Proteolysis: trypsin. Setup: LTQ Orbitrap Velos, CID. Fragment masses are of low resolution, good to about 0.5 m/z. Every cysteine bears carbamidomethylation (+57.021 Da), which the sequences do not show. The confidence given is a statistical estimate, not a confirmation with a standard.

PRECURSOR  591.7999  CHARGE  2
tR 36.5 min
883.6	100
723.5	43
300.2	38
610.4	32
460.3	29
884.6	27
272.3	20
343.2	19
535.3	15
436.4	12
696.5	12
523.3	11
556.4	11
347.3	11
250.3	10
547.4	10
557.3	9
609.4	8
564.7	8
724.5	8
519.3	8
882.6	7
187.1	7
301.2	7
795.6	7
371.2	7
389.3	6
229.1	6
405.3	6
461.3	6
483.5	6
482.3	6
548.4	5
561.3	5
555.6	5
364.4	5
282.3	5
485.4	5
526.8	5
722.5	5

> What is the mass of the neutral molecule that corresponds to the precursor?
1181.585 Da, the result of (m/z minus 1.00728) times 2.

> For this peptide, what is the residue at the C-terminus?
Lysine, symbol K.

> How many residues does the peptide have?
Length: 10 residues.

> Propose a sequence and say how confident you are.
LWCLSSGPEK(+6)
Conf.: secure
Next best: nothing close

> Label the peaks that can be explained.
- y(4), 436.4
- y(5), 523.3
- y(6), 610.4
- y(7), 723.5
- y(8), 883.6
- y(9)++, 535.3
- b(2), 300.2
- b(3), 460.3
- a(2), 272.3
- b(3) iso1, 461.3
- y(7) iso1, 724.5
- y(8) iso1, 884.6

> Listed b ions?
b2 and b3.

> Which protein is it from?
DUB-associated factor 1 (DUF1, Q99247), residues 189 to 198.

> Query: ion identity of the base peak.
The annotation at m/z 883.6 is y(8), which stands for the last 8 residues (CLSSGPEK), charge 1+.